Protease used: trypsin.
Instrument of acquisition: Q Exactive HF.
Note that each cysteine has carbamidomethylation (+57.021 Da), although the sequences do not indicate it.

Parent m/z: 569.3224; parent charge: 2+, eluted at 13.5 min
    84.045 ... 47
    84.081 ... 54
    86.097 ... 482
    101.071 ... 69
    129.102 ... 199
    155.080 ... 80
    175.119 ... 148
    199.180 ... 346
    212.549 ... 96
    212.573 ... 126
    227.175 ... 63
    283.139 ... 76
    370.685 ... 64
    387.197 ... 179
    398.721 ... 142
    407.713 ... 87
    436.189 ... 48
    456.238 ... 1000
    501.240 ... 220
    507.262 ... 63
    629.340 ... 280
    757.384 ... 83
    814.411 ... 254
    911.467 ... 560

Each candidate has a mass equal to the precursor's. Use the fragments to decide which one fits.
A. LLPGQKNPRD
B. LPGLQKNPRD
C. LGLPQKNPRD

Option A. Matches (b and y ions) = 9 for A, 4 for B and 4 for C.

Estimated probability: 0.99
Matched peaks: y8++ = 456.238, y8 = 911.467, immonium L/I = 86.097, a2 = 199.180, y5 = 629.340, y7 = 814.411, y4 = 501.240, y3 = 387.197, y7++ = 407.713, y6 = 757.384, int(PG) = 155.080, int(PGQ) = 283.139, immonium Q = 101.071, y6-NH3++ = 370.685, b2 = 227.175, immonium K-NH3 = 84.081, immonium Q-NH3 = 84.045